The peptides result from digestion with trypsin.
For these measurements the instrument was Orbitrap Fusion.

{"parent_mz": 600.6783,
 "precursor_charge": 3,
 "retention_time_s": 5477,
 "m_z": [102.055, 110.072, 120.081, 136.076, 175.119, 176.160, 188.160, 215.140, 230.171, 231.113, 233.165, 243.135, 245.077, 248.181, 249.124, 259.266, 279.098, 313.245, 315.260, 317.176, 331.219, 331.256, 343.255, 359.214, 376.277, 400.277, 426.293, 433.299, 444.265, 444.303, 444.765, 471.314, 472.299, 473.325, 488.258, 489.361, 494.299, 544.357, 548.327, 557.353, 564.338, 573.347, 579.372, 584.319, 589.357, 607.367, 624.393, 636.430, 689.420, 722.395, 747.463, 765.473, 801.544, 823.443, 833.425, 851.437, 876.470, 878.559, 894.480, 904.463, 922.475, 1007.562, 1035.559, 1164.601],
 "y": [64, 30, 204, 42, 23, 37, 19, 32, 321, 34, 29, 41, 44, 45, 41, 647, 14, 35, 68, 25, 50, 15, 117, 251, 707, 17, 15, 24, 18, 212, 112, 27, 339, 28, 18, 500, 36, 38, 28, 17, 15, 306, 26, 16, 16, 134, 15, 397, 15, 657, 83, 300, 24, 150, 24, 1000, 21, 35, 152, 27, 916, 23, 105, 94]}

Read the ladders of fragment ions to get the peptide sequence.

At charge 3+, a precursor m/z of 600.6783 gives a neutral mass of 1799.013 Da.

For the y series, read from the C-terminus and start from water plus a proton (19.018):
y1 376.277: +357.259 = K(+229.16)
y2 489.361: +113.084 = L/I
y3 636.430: +147.069 = F
y4 765.473: +129.043 = E
y5 878.559: +113.086 = L/I
From the final y ion to the full peptide (MH+): 921.46 = a gap, left open

b ladder as read from the N-terminus, with a proton (1.007) as the base:
b1 343.255: +342.248 = L/I with the terminal +229.16
b2 444.303: +101.048 = T
b3 607.367: +163.064 = Y
b4 722.395: +115.028 = D
b5 851.437: +129.042 = E
b6 922.475: +71.038 = A
b7 1035.559: +113.084 = L/I
b8 1164.601: +129.042 = E
From the end of the b ladder to the whole peptide (MH+, less water): 617.41 = a gap, left open

This spectrum was matched to (tmt)-ITYDEAIEFLK(tmt), which has a computed mass of 1799.012 Da. The steps do not tell L from I, so the letters chosen there are not shown by the ladders.

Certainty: confident, 99%
Fragment assignments: 376.28 = y1, 489.36 = y2, 636.43 = y3, 765.47 = y4, 878.56 = y5, 343.26 = b1, 444.30 = b2, 607.37 = b3, 722.40 = b4, 851.44 = b5, 922.48 = b6, 1035.56 = b7, 1164.60 = b8, 747.46 = y4-H2O, 426.29 = b2-H2O, 589.36 = b3-H2O, 833.43 = b5-H2O, 904.46 = b6-H2O, 315.26 = a1, 579.37 = a3, 823.44 = a5, 894.48 = a6, 1007.56 = a7, 215.14 = internal IE-CO, 243.14 = internal IE, 245.08 = internal DE, 279.10 = internal YD, 102.06 = Imm-E, 120.08 = Imm-F, 136.08 = Imm-Y, 230.17 = tag ion